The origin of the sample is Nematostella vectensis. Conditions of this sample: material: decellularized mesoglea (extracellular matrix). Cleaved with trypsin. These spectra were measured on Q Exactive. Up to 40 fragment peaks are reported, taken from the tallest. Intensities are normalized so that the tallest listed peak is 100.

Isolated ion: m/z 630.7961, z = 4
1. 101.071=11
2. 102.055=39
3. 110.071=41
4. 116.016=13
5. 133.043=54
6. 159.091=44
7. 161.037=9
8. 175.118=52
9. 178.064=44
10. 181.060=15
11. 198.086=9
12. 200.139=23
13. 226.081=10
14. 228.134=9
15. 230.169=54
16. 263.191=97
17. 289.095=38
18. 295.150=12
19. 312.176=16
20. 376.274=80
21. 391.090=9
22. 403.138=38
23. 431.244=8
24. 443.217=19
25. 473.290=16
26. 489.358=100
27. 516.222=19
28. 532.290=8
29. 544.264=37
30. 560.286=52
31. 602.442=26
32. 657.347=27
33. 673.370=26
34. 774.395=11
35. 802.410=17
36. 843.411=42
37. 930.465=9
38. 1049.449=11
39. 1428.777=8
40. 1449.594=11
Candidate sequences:
* C(cam)QNIC(cam)DDWK(tmt)DLGELTMHR (0.99)
Formula: C102[13C]4H167N30[15N]O34S3 | Calculated mass: 2519.1558 Da | Error: -0.2 ppm | Bonds covered: 10 of 17 | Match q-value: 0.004 | Residues the ladder does not order: C1-Q2, C5-W8, K9-L11, G12-E13
Marked peaks: 175.118 y1+, 312.176 y2+, 443.217 y3+, 544.264 y4+, 657.347 y5+, 843.411 y7+, 1428.777 y10+, 289.095 b2+, 403.138 b3+, 516.222 b4+, 295.150 y2-NH3+, 133.043 a1+, 391.090 internal C(cam)DD, 774.395 internal DDWK(tmt), 101.071 imm Q, 102.055 imm E, 110.071 imm H, 159.091 imm W, 230.169 intact tag